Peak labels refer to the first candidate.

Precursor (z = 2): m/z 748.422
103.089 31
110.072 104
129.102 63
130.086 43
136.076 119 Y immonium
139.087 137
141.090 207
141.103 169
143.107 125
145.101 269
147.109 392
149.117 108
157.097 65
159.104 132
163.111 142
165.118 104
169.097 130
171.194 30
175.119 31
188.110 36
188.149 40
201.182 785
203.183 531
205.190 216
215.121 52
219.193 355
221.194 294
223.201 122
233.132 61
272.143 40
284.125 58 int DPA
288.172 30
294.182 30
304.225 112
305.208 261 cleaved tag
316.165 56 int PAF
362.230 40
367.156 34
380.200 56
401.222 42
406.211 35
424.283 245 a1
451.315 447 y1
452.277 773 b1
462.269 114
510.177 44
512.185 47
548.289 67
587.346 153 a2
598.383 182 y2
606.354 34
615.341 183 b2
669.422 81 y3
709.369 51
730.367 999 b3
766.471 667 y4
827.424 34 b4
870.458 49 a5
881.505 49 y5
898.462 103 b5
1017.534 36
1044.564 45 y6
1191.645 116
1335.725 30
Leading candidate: (itraq8)-FYDPAFK(itraq8)
P(correct): 0.99
Competing matches: none
Matched intensity: 44%
Backbone bonds with an ion: 6 of 6
From protein: Glutamate carboxypeptidase 2 (FOLH1, A0A452EHA5)
Precursor neutral mass: 1494.829 Da

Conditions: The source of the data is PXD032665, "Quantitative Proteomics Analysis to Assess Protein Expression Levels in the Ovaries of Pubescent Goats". Material from Capra hircus was analysed. Recorded for this sample: strain: Anhui white goat; material: ovary; itraq mix: prepubertal and pubertal ovaries. The protease here was trypsin. The instrument in this experiment was Q Exactive HF.